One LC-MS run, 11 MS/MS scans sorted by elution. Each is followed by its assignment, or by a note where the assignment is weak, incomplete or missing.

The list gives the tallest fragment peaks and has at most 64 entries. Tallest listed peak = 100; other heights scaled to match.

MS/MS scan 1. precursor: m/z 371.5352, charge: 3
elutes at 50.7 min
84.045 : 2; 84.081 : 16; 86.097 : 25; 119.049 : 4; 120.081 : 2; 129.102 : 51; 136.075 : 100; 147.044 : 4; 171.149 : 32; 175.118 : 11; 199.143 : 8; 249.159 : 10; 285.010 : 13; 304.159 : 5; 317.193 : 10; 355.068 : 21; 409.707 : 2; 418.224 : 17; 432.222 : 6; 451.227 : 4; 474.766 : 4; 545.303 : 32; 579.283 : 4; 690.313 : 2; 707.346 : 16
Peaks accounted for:
| m/z | ion |
|---|---|
| 175.118 | y1 +R |
| 304.159 | y2 +E |
| 451.227 | y3 +F |
| 579.283 | y4 +Q |
| 707.346 | y5 +Q |
| 418.224 | y6^2 +K |
| 474.766 | y7^2 +L |
| 690.313 | y5-NH3 |
| 409.707 | y6-NH3^2 |
| 249.159 | a2 |
| 84.045 | immonium E-H2O |
| 84.081 | immonium K-NH3 |
| 86.097 | immonium L/I |
| 120.081 | immonium F |
| 136.075 | immonium Y |
Matches: {"YLKQQFER isolated at M+1": 0.99}
Mods: none | Protein match: ATP-dependent DEAD-box RNA helicase require for 50S ribosomal subunit biogenesis (srmB, Q88ED3) | Species: Pseudomonas putida

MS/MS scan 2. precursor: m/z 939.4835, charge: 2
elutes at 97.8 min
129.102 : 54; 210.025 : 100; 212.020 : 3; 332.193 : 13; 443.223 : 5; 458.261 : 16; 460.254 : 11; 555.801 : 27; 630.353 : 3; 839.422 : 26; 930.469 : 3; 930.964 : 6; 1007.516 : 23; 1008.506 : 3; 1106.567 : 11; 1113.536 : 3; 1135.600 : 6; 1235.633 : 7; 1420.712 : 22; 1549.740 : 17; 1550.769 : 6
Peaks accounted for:
| m/z | ion |
|---|---|
| 332.193 | y3 +GQK |
| 460.254 | y4 +Q |
| 630.353 | y6 +AV |
| 1007.516 | y9 +TFE |
| 1106.567 | y10 +V |
| 1235.633 | y11 +Q[Deamidated] |
| 1420.712 | y13 +GQ |
| 1549.740 | y14 +E |
| 839.422 | y15^2 +K |
| 458.261 | b4 |
| 129.102 | y1-H2O |
| 443.223 | y4-NH3 |
| 930.469 | prec-H2O^2 |
| 930.964 | prec-NH3^2 |
Matches: {"SLKEGQQ[Deamidated]VTFEAVQGQK": 0.90, "SLKEGQ[Deamidated]QVTFEAVQGQK": 0.10}
The peaks do not settle the modification site.
Mods: deamidation on Q7 | Protein match: Cold-shock protein (BGP82_21520, A0A179QZD1) | Species: Pseudomonas putida

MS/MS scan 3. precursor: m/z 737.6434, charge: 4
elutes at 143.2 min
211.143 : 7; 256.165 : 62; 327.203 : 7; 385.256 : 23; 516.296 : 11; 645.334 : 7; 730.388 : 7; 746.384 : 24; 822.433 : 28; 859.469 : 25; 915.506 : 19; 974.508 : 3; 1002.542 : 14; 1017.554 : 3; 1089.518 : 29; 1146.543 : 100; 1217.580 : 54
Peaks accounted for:
| m/z | ion |
|---|---|
| 730.388 | y13^2 |
| 822.433 | y15^2 +PS |
| 1017.554 | b11 |
Matches: {"IAHPLAGANTAWVPSPTAATLHALHYHK isolated at M+2": 0.55, "something unlisted": 0.45}

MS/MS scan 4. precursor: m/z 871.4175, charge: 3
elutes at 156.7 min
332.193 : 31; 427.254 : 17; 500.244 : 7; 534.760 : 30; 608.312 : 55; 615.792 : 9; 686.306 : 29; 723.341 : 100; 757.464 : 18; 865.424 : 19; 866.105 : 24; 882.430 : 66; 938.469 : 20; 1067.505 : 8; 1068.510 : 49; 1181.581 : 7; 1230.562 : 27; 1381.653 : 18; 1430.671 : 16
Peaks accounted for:
| m/z | ion |
|---|---|
| 608.312 | y6 |
| 723.341 | y7 +N[Deamidated] |
| 938.469 | y9 +SK |
| 1067.505 | y10 +E |
| 1230.562 | y11 +Y |
| 615.792 | y11^2 |
| 1430.671 | y13 +AE |
| 865.424 | y15^2 +WL |
| 500.244 | b4 |
| 686.306 | b6 +GE |
| 882.430 | b8 +PV |
| 1068.510 | b9 +W |
| 534.760 | b9^2 |
| 1181.581 | b10 +L |
| 1381.653 | b12 +AE |
Matches: {"LRDDGEPVWLAEYESKN[Deamidated]GYAAAR isolated at M+1": 0.90}
Mods: deamidation on N17 | Protein match: NADH-quinone oxidoreductase subunit F (nuoF, Q88FH3) | Species: Pseudomonas putida

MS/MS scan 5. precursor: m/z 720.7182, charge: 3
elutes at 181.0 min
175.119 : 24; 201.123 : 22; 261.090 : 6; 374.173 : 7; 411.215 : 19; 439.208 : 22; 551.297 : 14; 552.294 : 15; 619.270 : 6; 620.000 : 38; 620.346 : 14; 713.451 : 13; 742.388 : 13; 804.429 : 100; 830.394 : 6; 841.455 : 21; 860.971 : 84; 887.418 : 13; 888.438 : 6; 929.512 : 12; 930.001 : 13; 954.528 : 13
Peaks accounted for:
| m/z | ion |
|---|---|
| 175.119 | y1 +R |
| 804.429 | y14^2 |
| 860.971 | y15^2 +I |
| 929.512 | y16^2 +H |
| 620.000 | y16^3 |
| 439.208 | b4 |
| 552.294 | b5 +I |
| 411.215 | a4 |
| 201.123 | int. TV |
Matches: {"LGMHITVVILRDDGYGMIR isolated at M+1": 0.60, "something unlisted": 0.40}

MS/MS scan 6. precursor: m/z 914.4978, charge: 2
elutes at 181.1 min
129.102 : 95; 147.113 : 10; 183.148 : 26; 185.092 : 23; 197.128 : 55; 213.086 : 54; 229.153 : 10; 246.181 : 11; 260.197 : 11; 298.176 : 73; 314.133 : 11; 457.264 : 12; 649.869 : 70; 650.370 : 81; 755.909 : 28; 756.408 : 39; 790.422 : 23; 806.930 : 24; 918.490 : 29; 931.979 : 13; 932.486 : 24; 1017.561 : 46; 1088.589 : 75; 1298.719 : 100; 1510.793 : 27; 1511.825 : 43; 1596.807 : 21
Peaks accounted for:
| m/z | ion |
|---|---|
| 147.113 | y1 +K |
| 260.197 | y2 +L |
| 790.422 | y7 |
| 918.490 | y8 +Q |
| 1017.561 | y9 +V |
| 1088.589 | y10 +A |
| 1298.719 | y12 +PI |
| 649.869 | y12^2 |
| 1510.793 | y14 +PD |
| 755.909 | y14^2 |
| 129.102 | y1-H2O |
| 197.128 | b2-H2O |
| 298.176 | b3-H2O |
| 185.092 | int. PD-CO |
| 213.086 | int. PD |
| 314.133 | int. TPD |
| 650.370 | y12^2 M+1 |
| 756.408 | y14^2 M+1 |
Matches: {"LTTPDPIAVQSTLNDLK isolated at M+2": 0.85, "LTTPDPLAVQSTLNDLK isolated at M+2": 0.15}
The sequence fits with Ile and with Leu.
Mods: none | Protein match: UDP-N-acetylmuramoyl-L-alanyl-D-glutamate--2,6-diaminopimelate ligase (murE, Q88N81) | Species: Pseudomonas putida

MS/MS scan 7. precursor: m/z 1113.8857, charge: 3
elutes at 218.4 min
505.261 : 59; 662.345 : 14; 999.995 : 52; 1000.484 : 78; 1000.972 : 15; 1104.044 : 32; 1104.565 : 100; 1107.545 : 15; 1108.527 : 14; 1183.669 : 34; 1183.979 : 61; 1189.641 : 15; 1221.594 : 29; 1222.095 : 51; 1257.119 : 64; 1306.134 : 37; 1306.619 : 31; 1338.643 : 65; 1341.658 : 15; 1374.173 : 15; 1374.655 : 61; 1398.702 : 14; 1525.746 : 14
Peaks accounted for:
| m/z | ion |
|---|---|
| 505.261 | y5 |
| 1221.594 | y23^2 |
| 1257.119 | y24^2 +A |
| 1338.643 | y25^2 +Y |
| 1374.173 | y26^2 +A |
| 662.345 | b6 |
| 1104.565 | y21-H2O^2 |
| 1107.545 | prec-NH3^3 |
| 1222.095 | y23^2 M+1 |
Matches: {"KAYDLAYATDTESAFGGIIAFNRELDGETAK isolated at M+2": 0.60, "something unlisted": 0.40}

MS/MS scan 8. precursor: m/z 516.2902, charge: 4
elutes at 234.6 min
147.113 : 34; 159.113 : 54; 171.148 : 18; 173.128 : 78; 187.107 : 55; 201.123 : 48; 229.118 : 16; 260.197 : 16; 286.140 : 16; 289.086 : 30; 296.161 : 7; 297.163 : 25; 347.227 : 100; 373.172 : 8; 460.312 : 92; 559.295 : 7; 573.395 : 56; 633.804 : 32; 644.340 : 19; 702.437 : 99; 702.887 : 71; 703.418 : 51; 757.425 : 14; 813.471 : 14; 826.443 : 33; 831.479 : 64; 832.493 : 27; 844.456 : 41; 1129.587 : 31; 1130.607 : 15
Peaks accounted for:
| m/z | ion |
|---|---|
| 147.113 | y1 +K |
| 260.197 | y2 +I |
| 347.227 | y3 +S |
| 460.312 | y4 +L |
| 573.395 | y5 +I |
| 702.437 | y6 +E |
| 831.479 | y7 +E |
| 644.340 | b6 |
| 757.425 | b7 +L |
| 844.456 | b8 +S |
| 1129.587 | b11 +VAD |
| 813.471 | y7-H2O |
| 826.443 | b8-H2O |
| 171.148 | a2 |
| 159.113 | int. SV-CO |
| 173.128 | int. LS-CO |
| 187.107 | int. SV |
| 201.123 | int. LS |
| 229.118 | int. VE |
| 286.140 | int. VAD |
| 373.172 | int. SVAD |
Matches: {"VVKGEMLSVADVEEILSIK isolated at M+3": 0.99}
Mods: none | Protein match: Septum site-determining protein MinD (minD, Q88M42) | Species: Pseudomonas putida

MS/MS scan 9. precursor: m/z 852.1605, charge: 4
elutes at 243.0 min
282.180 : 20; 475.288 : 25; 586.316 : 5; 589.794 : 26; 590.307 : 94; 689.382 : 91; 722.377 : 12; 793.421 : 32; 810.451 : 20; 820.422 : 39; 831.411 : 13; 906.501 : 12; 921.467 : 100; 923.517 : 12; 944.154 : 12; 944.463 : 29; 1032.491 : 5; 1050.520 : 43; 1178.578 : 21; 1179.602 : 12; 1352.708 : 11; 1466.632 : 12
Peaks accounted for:
| m/z | ion |
|---|---|
| 475.288 | y4 |
| 590.307 | y5 +D |
| 689.382 | y6 +V |
| 820.422 | y7 +M |
| 921.467 | y8 +T |
| 1050.520 | y9 +E |
| 1466.632 | y12 +DDW |
| 810.451 | b9 |
| 923.517 | b10 +L |
| 1032.491 | y9-H2O |
| 722.377 | b8-NH3 |
| 793.421 | b9-NH3 |
| 906.501 | b10-NH3 |
Matches: {"GLVNNAGLALGVDAAQNC[Carbamidomethyl]SLDDWETMVDTNIK isolated at M+1": 0.85, "something unlisted": 0.15}
Mods: carbamidomethylation on C18 | Protein match: 3-hydroxy acid dehydrogenase, NADP-dependent / malonic semialdehyde reductase (ydfG, Q88DG3) | Species: Pseudomonas putida

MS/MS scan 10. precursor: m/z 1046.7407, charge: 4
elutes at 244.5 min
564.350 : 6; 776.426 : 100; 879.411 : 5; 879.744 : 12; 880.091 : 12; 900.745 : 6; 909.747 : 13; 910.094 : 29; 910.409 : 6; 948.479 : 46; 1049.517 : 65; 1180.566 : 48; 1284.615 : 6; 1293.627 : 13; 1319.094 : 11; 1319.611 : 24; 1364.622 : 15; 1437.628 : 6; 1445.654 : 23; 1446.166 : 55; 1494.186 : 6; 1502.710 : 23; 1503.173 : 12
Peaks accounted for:
| m/z | ion |
|---|---|
| 564.350 | y4 |
| 776.426 | y6 +PD |
| 948.479 | y8 +GD |
| 1049.517 | y9 +T |
| 1180.566 | y10 +M |
| 1293.627 | y11 +L |
| 1284.615 | b21^2 |
| 1364.622 | b22^2 +C[Carbamidomethyl] |
| 910.094 | b22^3 |
| 1446.166 | b23^2 +Y |
| 1502.710 | b24^2 +L |
| 1437.628 | b23-NH3^2 |
| 1494.186 | b24-NH3^2 |
Matches: {"Q[Deamidated]VEQSLHRFEEEIAERPEVMEC[Carbamidomethyl]YLMTGDPDYLLR": 0.25, "QVEQ[Deamidated]SLHRFEEEIAERPEVMEC[Carbamidomethyl]YLMTGDPDYLLR": 0.15, "QVEQSLHRFEEEIAERPEVMEC[Carbamidomethyl]YLMTGDPDYLLR isolated at M+1": 0.10, "something unlisted": 0.50}

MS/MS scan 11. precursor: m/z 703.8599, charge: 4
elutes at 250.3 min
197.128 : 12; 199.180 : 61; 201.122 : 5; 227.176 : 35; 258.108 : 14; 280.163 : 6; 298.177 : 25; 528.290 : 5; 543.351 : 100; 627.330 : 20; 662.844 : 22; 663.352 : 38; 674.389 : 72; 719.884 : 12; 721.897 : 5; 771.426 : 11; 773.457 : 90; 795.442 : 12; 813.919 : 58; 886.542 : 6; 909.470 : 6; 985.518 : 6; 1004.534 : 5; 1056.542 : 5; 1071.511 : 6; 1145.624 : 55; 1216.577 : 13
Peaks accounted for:
| m/z | ion |
|---|---|
| 528.290 | y4 |
| 985.518 | y9 |
| 1056.542 | y10 +A |
| 1216.577 | y11 +C[Carbamidomethyl] |
| 813.919 | y15^2 |
| 1071.511 | b10 |
| 197.128 | b2-H2O |
Matches: {"LTGWELANEGIPVTLC[Carbamidomethyl]ADSALAHLMK isolated at M+2": 0.55, "something unlisted": 0.45}

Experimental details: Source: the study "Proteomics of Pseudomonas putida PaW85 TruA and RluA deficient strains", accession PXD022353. Sample origin: Pseudomonas putida KT2440. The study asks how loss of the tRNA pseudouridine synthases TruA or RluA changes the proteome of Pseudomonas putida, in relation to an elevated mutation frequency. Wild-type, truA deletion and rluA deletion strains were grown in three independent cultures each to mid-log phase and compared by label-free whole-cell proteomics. Sample conditions: strain: PaW85 (KT2440 isogenic); material: whole cells; genotype: wild type; medium: M9 glucose + casamino acids; time: mid-log phase. Proteolytic enzyme: trypsin. The mass spectrometer was LTQ Orbitrap XL.